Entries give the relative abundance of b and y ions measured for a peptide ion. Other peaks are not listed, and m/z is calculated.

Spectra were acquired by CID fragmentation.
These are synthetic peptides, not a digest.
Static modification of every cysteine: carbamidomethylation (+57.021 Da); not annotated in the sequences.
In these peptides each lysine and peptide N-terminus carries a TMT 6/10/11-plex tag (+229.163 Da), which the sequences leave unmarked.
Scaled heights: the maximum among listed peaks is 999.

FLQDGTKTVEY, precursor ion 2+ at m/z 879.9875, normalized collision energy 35
377.2386 150 (b1);
490.3227 130 (b2);
618.3813 120 (b3);
624.8713 170 (b7^2);
635.3298 10 (y9^2);
675.3951 240 (b8^2);
724.9293 370 (b9^2);
733.4082 999 (b4);
789.4506 839 (b10^2);
790.4297 330 (b5);
868.4977 40 (y5);
891.4774 30 (b6);
969.5454 30 (y6);
1026.5669 889 (y7);
1141.5939 130 (y8);
1248.7352 10 (b7);
1269.6525 100 (y9);
1382.7365 130 (y10)

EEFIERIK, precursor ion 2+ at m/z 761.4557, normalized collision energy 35
359.2128 300 (b1);
376.2757 480 (y1);
387.7554 40 (y4^2);
444.2974 20 (y5^2);
488.2554 480 (b2);
489.3598 360 (y2);
517.2794 579 (b6^2);
517.8316 170 (y6^2);
573.8215 190 (b7^2);
582.3529 999 (y7^2);
635.3238 310 (b3);
645.4609 769 (y3);
748.4079 240 (b4);
774.5035 180 (y4);
877.4504 709 (b5);
887.5876 210 (y5);
1033.5516 300 (b6);
1034.6560 619 (y6);
1146.6356 230 (b7);
1163.6986 350 (y7)

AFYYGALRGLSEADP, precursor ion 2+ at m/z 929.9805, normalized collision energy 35
448.2757 19 (b2);
586.3267 37 (b8^2);
611.3391 19 (b3);
774.4024 19 (b4);
779.4168 148 (b12^2);
814.9354 92 (b13^2);
872.4488 999 (b14^2);
902.4610 37 (b6);
1085.5586 19 (y11)

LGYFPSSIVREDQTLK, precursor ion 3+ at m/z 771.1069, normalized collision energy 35
343.2543 100 (b1);
376.2757 120 (y1);
400.2757 70 (b2);
489.3598 80 (y2);
559.8220 20 (y7^2);
563.3391 140 (b3);
590.4075 70 (y3);
609.3562 20 (y8^2);
665.8983 20 (y9^2);
675.3926 50 (b10^2);
709.4142 30 (y10^2);
710.4075 250 (b4);
718.4661 410 (y4);
739.9139 60 (b11^2);
752.9302 70 (y11^2);
797.4274 999 (b12^2);
801.4567 250 (y12^2);
833.4930 80 (y5);
861.4567 40 (b13^2);
874.9908 240 (y13^2);
894.4922 30 (b6);
911.9805 50 (b14^2);
956.5225 100 (y14^2);
962.5356 70 (y6);
968.5225 80 (b15^2);
981.5243 50 (b7);
985.0333 569 (y15^2);
1094.6084 60 (b8);
1193.6768 30 (b9);
1593.8474 30 (b12);
1601.9060 10 (y12)

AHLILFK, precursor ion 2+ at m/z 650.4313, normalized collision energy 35
301.2073 415 (b1);
332.7208 19 (b4^2);
375.2598 94 (y4^2);
376.2757 942 (y1);
389.2628 19 (b5^2);
438.2662 490 (b2);
462.7971 85 (b6^2);
500.3313 94 (y6^2);
523.3442 726 (y2);
551.3503 622 (b3);
636.4282 999 (y3);
664.4344 500 (b4);
749.5123 792 (y4);
777.5184 471 (b5);
862.5963 330 (y5);
924.5869 198 (b6);
999.6553 349 (y6)

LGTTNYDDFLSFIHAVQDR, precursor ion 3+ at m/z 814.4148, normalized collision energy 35
290.1459 20 (y2);
343.2543 60 (b1);
363.1881 160 (y6^2);
400.2757 30 (b2);
418.2045 100 (y3);
419.7301 20 (y7^2);
493.2643 40 (y8^2);
501.3234 70 (b3);
517.2729 220 (y4);
588.3100 500 (y5);
602.3711 90 (b4);
666.8566 130 (y11^2);
716.4140 220 (b5);
724.3701 130 (y12^2);
725.3689 999 (y6);
781.8835 30 (y13^2);
838.4530 330 (y7);
879.4774 110 (b6);
920.4366 20 (y15^2);
962.9858 120 (b15^2);
985.5214 230 (y8);
994.5043 170 (b7);
1012.5200 210 (b16^2);
1021.4843 20 (y17^2);
1049.9951 30 (y18^2);
1072.5535 450 (y9);
1109.5312 599 (b8);
1134.0627 410 (b18^2);
1185.6375 100 (y10);
1256.5996 260 (b9);
1332.7059 10 (y11);
1369.6837 100 (b10);
1447.7328 10 (y12);
1456.7157 50 (b11);
1603.7842 40 (b12);
1716.8682 100 (b13)

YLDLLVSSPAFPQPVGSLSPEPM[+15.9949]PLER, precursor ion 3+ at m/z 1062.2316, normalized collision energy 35
379.6969 10 (y6^2);
492.7446 50 (y8^2);
506.3176 20 (b2);
514.2984 120 (y4);
536.2606 40 (y9^2);
621.3445 70 (b3);
636.3187 20 (y11^2);
661.3338 80 (y5);
664.8294 60 (y12^2);
734.4286 120 (b4);
758.3865 300 (y6);
762.8900 450 (y14^2);
826.9193 10 (y15^2);
847.5127 240 (b5);
875.4456 609 (y16^2);
887.4291 40 (y7);
946.5811 519 (b6);
948.9799 649 (y17^2);
984.4819 859 (y8);
1033.0248 340 (y19^2);
1033.6132 739 (b7);
1071.5139 420 (y9);
1076.5408 140 (y20^2);
1120.0568 110 (y21^2);
1120.6451 699 (b8);
1169.5911 50 (y22^2);
1184.5980 70 (y10);
1217.6979 10 (b9);
1226.1331 20 (y23^2);
1271.6300 70 (y11);
1282.6750 10 (y24^2);
1288.7350 370 (b10);
1328.6515 290 (y12);
1396.7306 10 (y26^2);
1427.7198 10 (y13);
1435.8035 999 (b11);
1524.7727 170 (y14);
1652.8312 20 (y15);
1660.9148 250 (b13);
1749.8840 320 (y16);
1857.0360 50 (b15);
1896.9524 30 (y17)

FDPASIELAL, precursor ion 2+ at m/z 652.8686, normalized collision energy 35
445.2657 500 (y4);
860.4716 999 (b6);
989.5141 999 (b7);
1102.5981 250 (b8)

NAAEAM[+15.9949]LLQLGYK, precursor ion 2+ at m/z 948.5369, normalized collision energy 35
344.2131 140 (b1);
376.2757 370 (y1);
415.2502 250 (b2);
486.2874 280 (b3);
539.3391 250 (y2);
596.3605 999 (y3);
615.3300 559 (b4);
686.3671 400 (b5);
709.4446 669 (y4);
741.4154 10 (y11^2);
776.9340 20 (y12^2);
833.4025 370 (b6);
837.5032 609 (y5);
950.5872 70 (y6);
1059.5706 470 (b8);
1063.6713 270 (y7);
1187.6292 330 (b9);
1210.7067 160 (y8);
1281.7438 340 (y9);
1300.7133 430 (b10);
1357.7347 140 (b11);
1410.7864 140 (y10);
1481.8235 140 (y11);
1520.7980 210 (b12);
1552.8606 80 (y12)